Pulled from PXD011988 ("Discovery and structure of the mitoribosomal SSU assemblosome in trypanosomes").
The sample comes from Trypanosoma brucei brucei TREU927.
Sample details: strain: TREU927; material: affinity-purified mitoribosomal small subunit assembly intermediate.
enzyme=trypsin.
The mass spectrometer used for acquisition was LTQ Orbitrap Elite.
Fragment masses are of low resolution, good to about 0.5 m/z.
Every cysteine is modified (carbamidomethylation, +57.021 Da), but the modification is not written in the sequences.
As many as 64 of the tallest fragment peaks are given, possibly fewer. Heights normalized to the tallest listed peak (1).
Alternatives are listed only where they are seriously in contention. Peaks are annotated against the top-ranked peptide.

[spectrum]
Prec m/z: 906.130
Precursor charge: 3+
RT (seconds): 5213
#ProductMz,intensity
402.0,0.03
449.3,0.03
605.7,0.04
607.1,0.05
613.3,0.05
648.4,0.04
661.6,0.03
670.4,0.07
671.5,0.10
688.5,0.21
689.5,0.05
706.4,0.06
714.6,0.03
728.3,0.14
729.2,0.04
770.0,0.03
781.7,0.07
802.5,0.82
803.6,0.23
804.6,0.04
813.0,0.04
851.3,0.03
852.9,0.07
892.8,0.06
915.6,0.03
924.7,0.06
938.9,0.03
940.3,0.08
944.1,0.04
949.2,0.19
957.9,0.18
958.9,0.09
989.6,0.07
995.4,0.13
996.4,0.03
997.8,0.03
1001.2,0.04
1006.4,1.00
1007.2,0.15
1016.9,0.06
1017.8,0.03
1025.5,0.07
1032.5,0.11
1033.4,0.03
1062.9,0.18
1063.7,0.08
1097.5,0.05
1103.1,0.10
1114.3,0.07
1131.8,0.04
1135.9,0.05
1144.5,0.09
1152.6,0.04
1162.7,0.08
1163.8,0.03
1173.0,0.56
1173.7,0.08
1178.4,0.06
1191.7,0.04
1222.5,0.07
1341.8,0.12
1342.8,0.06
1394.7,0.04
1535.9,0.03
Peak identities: nothing assigned
Ranked matches: none found
Measured neutral mass: 2715.368 Da